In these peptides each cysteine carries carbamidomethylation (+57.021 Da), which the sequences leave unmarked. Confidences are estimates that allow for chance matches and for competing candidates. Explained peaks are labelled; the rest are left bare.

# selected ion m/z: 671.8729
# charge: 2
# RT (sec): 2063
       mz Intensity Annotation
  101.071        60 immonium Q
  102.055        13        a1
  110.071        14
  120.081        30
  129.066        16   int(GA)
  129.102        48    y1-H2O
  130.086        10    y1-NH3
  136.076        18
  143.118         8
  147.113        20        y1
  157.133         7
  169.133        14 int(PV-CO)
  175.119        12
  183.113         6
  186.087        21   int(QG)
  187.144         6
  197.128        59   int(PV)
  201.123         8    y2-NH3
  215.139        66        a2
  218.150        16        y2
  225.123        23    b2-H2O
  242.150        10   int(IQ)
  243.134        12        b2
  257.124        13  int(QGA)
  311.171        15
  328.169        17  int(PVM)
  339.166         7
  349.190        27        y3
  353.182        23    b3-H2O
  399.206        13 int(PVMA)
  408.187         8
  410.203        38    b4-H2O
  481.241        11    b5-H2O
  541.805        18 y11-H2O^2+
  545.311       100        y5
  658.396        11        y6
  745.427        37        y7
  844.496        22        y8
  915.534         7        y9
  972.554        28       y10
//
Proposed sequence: EIQGAVSIPVMAK
Assignment confidence: 99%
PTMs: none
Calculated mass: 1341.7326 Da
Intensity explained: 85%
Bond coverage: 10 of 12
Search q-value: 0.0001
From protein: Pyridoxal 5'-phosphate synthase subunit PdxS (pdxS, C7GBJ9)
Position in protein: 73-85
Organism: Roseburia intestinalis
Order not shown by the fragments: E1-I2, P9-V10

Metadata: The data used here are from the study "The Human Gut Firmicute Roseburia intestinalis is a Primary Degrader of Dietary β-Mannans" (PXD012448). The biological material was derived from Roseburia intestinalis L1-82. Conditions of this sample: strain: L1-82; genome: PRJNA30005; medium: YCFA with 0.5% glucose; time: mid-exponential phase. Proteolysis: trypsin. The instrument in this experiment was Q Exactive; ions were fragmented by HCD.